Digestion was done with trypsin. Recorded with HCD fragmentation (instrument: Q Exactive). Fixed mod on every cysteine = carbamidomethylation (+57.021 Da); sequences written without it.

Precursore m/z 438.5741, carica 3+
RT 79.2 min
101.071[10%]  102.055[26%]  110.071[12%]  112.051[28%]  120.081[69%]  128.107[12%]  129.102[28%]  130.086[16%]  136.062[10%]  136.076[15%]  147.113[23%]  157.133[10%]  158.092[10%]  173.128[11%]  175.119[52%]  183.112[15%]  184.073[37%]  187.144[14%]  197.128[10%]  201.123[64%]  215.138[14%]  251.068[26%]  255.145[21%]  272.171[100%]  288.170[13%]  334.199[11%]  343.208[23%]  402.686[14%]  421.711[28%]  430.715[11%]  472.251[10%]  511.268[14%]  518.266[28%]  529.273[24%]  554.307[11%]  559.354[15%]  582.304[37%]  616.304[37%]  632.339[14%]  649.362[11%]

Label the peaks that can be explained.
y1 at 175.119; y2 at 272.171; y3 at 343.208; y4 at 472.251; y5 at 529.273; y6 at 616.304; b2 at 201.123; y1-NH3 at 158.092; y2-NH3 at 255.145; b2-H2O at 183.112; a2 at 173.128; internal TL-CO at 187.144; internal TL-H2O at 197.128; internal TL at 215.138; imm. E at 102.055

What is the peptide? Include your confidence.
- VTLEAALSGEAPR (0.99)

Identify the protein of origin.
Uncharacterized protein (D9Q98_006048, A0A9D4TWV1), residues 135 to 147.